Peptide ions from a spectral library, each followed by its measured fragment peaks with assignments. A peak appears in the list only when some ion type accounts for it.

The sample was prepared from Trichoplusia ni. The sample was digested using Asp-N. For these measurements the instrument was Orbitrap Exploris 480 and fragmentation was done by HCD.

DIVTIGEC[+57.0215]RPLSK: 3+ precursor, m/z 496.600
129.103 <9%> y1-H2O+
147.113 <3%> y1+
171.113 <2%> int. IG
187.144 <30%> int. TI-CO
201.124 <100%> a2+
215.139 <4%> int. TI
229.119 <19%> b2+
234.146 <4%> y2+
328.184 <2%> b3+
380.709 <2%> y6++
444.282 <3%> y4+
445.232 <2%> y7++
473.743 <12%> y8++
530.285 <15%> y9++
571.802 <2%> y10-H2O++
580.809 <16%> y10++
621.339 <4%> y11-H2O++
630.343 <12%> y11++
760.416 <8%> y6+
889.459 <6%> y7+
928.471 <4%> y8-H2O+
929.449 <3%> y8-NH3+
946.478 <49%> y8+
1059.560 <10%> y9+
Confidence in the match: almost certain

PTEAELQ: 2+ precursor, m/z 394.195
130.050 <85%> y1-NH3+
147.077 <100%> y1+
199.107 <18%> b2+
310.141 <21%> b3-H2O+
328.151 <17%> b3+
399.187 <38%> b4+
528.231 <40%> b5+
Confidence in the match: almost certain

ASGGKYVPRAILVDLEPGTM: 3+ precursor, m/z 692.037
131.082 <6%> a2+
150.059 <24%> y1+
155.082 <27%> int. PG
159.077 <11%> b2+
233.096 <14%> y2-H2O+
238.119 <6%> int. PGT-H2O
251.106 <24%> y2+
256.129 <37%> int. PGT
290.117 <15%> y3-H2O+
387.170 <39%> y4-H2O+
401.214 <7%> b5+
405.180 <69%> y4+
550.815 <11%> b11++
564.277 <10%> b6+
607.358 <18%> b12++
650.437 <6%> int. PRAILV
656.891 <9%> b13++
663.347 <13%> b7+
714.405 <100%> b14++
770.947 <24%> b15++
835.470 <30%> b16++
1213.703 <8%> b12+
1312.774 <6%> b13+
1427.800 <20%> b14+
Confidence in the match: almost certain

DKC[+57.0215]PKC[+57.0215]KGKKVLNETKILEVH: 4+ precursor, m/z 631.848
156.077 <100%> y1+
226.118 <17%> b2-H2O+
244.129 <16%> b2+
255.145 <30%> y2+
384.188 <7%> y3+
404.160 <24%> b3+
420.254 <10%> y7++
497.272 <16%> y4+
571.068 <7%> y19++++
603.091 <8%> y20++++
603.345 <12%> y20++++ isotope
603.595 <9%> y20++++ 2nd isotope
610.357 <23%> y5+
627.347 <6%> parent-H2O++++
627.593 <8%> parent-NH3++++
627.846 <12%> parent-NH3++++ isotope
676.705 <6%> b17+++
707.746 <24%> y18+++
738.452 <11%> y6+
761.091 <17%> y19+++
761.423 <27%> y19+++ isotope
804.479 <7%> y14++
843.445 <12%> b14++
893.969 <12%> b15++
Confidence in the match: almost certain

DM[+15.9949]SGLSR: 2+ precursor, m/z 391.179
175.119 <25%> y1+
262.152 <33%> y2+
432.255 <45%> y4+
519.290 <100%> y5+
Confidence in the match: almost certain